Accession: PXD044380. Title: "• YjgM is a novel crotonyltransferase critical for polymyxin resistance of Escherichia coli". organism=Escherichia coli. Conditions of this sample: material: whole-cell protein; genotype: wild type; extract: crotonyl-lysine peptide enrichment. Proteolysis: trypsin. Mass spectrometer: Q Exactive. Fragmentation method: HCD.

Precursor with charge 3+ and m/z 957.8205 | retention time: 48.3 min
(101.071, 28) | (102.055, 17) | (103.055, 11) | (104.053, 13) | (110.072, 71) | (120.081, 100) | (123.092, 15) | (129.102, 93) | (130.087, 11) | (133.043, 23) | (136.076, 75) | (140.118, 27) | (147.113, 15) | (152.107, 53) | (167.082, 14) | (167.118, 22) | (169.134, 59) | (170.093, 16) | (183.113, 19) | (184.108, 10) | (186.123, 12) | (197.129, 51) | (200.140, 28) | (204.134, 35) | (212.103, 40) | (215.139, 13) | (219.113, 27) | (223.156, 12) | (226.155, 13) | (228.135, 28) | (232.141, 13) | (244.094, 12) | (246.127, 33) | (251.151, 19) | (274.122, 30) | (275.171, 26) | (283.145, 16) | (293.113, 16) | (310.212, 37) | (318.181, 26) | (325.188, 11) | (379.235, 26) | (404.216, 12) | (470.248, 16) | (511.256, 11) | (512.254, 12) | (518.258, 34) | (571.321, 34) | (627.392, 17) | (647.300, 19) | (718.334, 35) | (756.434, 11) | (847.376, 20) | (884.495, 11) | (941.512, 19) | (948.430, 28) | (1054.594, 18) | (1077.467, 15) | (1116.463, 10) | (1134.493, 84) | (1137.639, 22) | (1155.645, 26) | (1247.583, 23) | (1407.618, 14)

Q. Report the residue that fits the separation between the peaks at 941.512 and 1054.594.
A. The spacing comes out at 113.082. That corresponds to leucine or isoleucine (L/I), residue mass 113.084.

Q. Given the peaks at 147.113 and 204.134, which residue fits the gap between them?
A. Spacing 57.021 -> glycine (G), residue mass 57.021.

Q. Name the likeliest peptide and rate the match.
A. FAVLK[Crotonyl]EQGLTPVLC[Carbamidomethyl]IGETEAENEAGK
Confidence in the match: 0.99
Close rivals: none close

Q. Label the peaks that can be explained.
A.
* 120.08 = imm. F
* 129.10 = y(1)-H2O
* 1134.49 = y(11)
* 310.21 = int(PVL)
* 718.33 = y(7)
* 204.13 = y(2)
* 518.26 = y(5)
* 101.07 = imm. Q
* 948.43 = y(9)
* 219.11 = b(2)
* 318.18 = b(3)
* 275.17 = y(3)
* 1155.65 = b(10)
* 133.04 = imm. C(cam)
* 1247.58 = y(12)
* 1137.64 = b(10)-H2O
* 847.38 = y(8)
* 647.30 = y(6)
* 941.51 = b(8)
* 1054.59 = b(9)
* 102.06 = imm. E
* 627.39 = b(5)
* 147.11 = y(1)
* 1077.47 = y(10)
* 1407.62 = y(13)
* 186.12 = y(2)-H2O
* 404.22 = y(4)
* 756.43 = b(6)
* 884.50 = b(7)
* 511.26 = int(K[Crotonyl]EQG)
* 130.09 = y(1)-NH3

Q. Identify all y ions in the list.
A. y1, y2, y3, y4, y5, y6, y7, y8, y9, y10, y11, y12 and y13.

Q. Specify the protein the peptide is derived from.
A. Triosephosphate isomerase (tpiA, P0A860), residues 113 to 138.